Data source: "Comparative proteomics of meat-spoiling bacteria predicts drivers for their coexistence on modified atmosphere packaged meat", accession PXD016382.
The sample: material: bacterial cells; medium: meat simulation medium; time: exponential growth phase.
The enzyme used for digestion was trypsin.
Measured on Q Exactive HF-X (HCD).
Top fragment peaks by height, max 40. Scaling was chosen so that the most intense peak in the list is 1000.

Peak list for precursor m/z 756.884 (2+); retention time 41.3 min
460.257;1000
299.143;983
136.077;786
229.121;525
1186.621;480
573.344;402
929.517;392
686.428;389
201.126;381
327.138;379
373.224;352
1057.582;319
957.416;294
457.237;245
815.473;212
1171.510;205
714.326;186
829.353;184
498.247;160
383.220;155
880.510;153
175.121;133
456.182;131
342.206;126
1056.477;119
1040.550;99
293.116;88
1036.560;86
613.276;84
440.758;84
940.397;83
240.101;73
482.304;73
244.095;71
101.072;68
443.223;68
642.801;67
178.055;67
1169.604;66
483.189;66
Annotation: imm Q at 101.072 | imm Y at 136.077 | y1 at 175.121 | internal IS at 201.126 | internal NE at 244.095 | internal YE at 293.116 | a2 at 299.143 | b2 at 327.138 | y3 at 373.224 | b3 at 456.182 | y4 at 460.257 | y5 at 573.344 | y6 at 686.428 | y7 at 815.473 | y8 at 929.517 | y9-NH3 at 1040.550 | y9 at 1057.582 | y10-NH3 at 1169.604 | y10 at 1186.621
Putative peptide: YYEQNELISPTR
How sure: highly likely, 90%
Chemical formula: C67H101N17O23
Calculated monoisotopic mass: 1511.7256 Da
Neutral mass: 1511.753 Da